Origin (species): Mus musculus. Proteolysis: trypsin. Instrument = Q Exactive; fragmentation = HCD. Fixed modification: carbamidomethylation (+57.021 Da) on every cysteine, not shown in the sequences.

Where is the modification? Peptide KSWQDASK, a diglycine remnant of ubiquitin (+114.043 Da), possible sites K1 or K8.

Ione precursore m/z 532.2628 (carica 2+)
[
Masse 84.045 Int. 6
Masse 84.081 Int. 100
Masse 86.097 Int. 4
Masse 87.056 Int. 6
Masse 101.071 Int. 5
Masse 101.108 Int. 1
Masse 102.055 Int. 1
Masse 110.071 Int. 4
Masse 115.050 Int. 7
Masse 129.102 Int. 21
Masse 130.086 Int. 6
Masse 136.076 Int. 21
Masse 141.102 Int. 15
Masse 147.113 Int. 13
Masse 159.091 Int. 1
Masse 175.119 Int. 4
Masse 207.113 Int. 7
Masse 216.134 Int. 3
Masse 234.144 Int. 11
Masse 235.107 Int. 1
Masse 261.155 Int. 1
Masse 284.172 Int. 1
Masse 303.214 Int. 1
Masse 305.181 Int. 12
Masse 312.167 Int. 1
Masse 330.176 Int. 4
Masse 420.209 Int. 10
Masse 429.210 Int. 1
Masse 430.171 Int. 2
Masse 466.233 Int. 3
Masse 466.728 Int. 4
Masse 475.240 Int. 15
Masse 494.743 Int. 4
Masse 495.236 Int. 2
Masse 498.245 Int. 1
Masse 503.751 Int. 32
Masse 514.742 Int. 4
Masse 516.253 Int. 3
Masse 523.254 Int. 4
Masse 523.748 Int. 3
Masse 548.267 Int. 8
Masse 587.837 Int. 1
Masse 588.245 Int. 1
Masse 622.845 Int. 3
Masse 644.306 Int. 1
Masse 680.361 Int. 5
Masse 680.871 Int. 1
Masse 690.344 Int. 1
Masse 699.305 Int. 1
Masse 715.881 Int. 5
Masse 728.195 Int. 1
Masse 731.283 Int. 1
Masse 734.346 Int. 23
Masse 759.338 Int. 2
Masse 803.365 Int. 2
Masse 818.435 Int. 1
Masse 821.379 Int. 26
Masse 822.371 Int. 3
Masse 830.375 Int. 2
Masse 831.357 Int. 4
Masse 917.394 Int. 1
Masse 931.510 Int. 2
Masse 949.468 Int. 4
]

The modification is assigned to K1: K(gg)SWQDASK. Localization to K1 is in line with y1+ at 147.113, y6+ at 734.346 and y7+ at 821.379; localization to K8 is not.

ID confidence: near certain
Peaks accounted for: 84.045 imm(Q-NH3) | 84.081 imm(K-NH3) | 101.071 imm(Q) | 101.108 imm(K) | 129.102 y1-H2O+ | 130.086 y1-NH3+ | 147.113 y1+ | 159.091 imm(W) | 216.134 y2-H2O+ | 234.144 y2+ | 305.181 y3+ | 312.167 b2-H2O+ | 330.176 b2+ | 420.209 y4+ | 430.171 WQD internal | 498.245 b3-H2O+ | 516.253 b3+ | 523.254 precursor-H2O++ | 523.748 precursor-NH3++ | 548.267 y5+ | 644.306 b4+ | 734.346 y6+ | 759.338 b5+ | 803.365 y7-H2O+ | 821.379 y7+ | 830.375 b6+